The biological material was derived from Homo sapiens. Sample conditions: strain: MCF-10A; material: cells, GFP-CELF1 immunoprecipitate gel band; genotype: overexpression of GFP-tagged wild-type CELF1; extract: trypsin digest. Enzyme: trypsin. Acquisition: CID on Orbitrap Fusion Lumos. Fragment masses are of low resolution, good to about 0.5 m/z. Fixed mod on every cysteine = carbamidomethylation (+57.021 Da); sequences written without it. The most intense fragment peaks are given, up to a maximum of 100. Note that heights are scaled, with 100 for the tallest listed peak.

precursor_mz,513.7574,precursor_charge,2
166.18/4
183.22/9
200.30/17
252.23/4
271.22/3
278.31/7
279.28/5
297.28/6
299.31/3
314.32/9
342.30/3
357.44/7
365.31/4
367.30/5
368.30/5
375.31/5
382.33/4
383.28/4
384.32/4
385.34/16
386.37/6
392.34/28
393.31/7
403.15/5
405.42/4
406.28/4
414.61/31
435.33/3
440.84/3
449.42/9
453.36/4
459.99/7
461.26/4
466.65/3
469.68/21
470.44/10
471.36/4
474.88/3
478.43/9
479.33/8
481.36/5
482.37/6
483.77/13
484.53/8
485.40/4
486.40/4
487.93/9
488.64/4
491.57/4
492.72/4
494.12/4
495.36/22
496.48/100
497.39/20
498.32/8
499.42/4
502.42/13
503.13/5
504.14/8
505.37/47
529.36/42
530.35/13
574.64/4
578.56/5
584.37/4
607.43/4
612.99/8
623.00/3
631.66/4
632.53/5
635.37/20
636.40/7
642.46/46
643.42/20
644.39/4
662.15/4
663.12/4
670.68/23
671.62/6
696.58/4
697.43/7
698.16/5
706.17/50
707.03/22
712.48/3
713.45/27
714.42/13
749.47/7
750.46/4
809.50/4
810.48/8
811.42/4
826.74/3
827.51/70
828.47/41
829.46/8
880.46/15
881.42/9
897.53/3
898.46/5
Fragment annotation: 278.31 -> y2 +MK; 392.34 -> y3 +N; 529.36 -> y4 +H; 642.46 -> y5 +L; 713.45 -> y6 +A; 827.51 -> y7 +N; 414.61 -> y7++; 478.43 -> y8++ +Q; 200.30 -> b2 +AQ; 314.32 -> b3 +N; 385.34 -> b4 +A; 635.37 -> b6 +LH; 749.47 -> b7 +N; 880.46 -> b8 +M; 810.48 -> y7-NH3; 183.22 -> b2-NH3; 297.28 -> b3-NH3; 367.30 -> b4-H2O; 368.30 -> b4-NH3; 481.36 -> b5-NH3; 393.31 -> y3 M+1; 530.35 -> y4 M+1; 636.40 -> b6 M+1; 643.42 -> y5 M+1; 714.42 -> y6 M+1; 750.46 -> b7 M+1; 811.42 -> y7-NH3 M+1; 828.47 -> y7 M+1; 881.42 -> b8 M+1
Candidate sequences:
1. AQNALHNMK (confident)
Modifications: none | Monoisotopic mass: 1025.5076 Da | Precursor mass error: -7.2 ppm | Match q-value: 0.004 | Protein match: CUGBP Elav-like family member 1 (CELF1, Q92879) | Position in protein: 75-83 | Organism: Homo sapiens